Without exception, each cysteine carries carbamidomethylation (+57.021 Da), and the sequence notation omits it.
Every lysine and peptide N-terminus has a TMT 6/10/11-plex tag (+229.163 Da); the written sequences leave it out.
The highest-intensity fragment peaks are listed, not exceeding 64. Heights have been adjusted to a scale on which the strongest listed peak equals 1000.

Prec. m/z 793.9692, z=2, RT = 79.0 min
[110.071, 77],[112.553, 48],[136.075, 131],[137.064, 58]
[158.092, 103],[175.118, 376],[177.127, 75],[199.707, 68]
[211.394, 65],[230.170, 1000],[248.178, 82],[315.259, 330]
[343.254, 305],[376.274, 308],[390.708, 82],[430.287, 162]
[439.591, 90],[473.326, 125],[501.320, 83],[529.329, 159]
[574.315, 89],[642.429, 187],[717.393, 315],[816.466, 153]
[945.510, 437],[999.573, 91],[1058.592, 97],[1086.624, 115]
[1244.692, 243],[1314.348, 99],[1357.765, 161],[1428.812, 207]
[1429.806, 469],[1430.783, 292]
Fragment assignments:
158.092: y(1)-NH3
175.118: y(1)
230.170: intact tag
315.259: a(1)
343.254: b(1)
430.287: b(2)
473.326: a(3)
501.320: b(3)
642.429: y(5)
717.393: b(5)
816.466: b(6)
945.510: b(7)
999.573: y(8)
1058.592: b(8)
1086.624: y(9)
1244.692: y(11)
Possible identities:
1. LSASEVEIQLIR (99%)
Formula: C67[13C]4H124N17[15N]O22 | Error: -0.2 ppm | Explained intensity: 62% | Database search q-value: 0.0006 | Source protein: Centrosomal protein of 85 kDa (Cep85, Q8BMK0) | Organism: Mus musculus | Measured neutral mass: 1585.924 Da | Order not shown by the fragments: Q9-I11

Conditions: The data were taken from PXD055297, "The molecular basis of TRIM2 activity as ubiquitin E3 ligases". Species in the dataset: Homo sapiens and Mus musculus. Sample details: method: TMT isobaric labelling, high pH reversed-phase fractionation, nanoLC-MS/MS DDA; fraction: fraction 11. Proteins were digested with trypsin. Acquired with HCD fragmentation.